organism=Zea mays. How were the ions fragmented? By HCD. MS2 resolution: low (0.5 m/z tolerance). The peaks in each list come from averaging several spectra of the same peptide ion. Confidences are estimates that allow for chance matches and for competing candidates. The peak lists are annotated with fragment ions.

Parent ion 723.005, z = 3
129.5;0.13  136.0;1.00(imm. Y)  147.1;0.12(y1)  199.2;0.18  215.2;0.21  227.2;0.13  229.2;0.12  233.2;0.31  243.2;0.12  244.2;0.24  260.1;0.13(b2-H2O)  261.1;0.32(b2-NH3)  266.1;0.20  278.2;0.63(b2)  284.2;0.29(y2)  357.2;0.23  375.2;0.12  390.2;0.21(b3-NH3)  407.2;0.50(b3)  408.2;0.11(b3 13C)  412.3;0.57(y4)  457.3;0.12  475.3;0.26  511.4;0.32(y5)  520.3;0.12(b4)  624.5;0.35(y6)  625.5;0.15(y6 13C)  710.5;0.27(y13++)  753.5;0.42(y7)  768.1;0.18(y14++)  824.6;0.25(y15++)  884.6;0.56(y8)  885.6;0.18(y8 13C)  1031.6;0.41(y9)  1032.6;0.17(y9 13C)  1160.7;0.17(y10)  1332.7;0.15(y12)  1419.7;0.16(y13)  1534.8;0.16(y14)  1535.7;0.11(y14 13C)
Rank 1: YNEILDSGDEFMELVGAHK
Match confidence: 0.99
Theoretical neutral mass: 2165.9939 Da; Share of listed intensity explained: 77%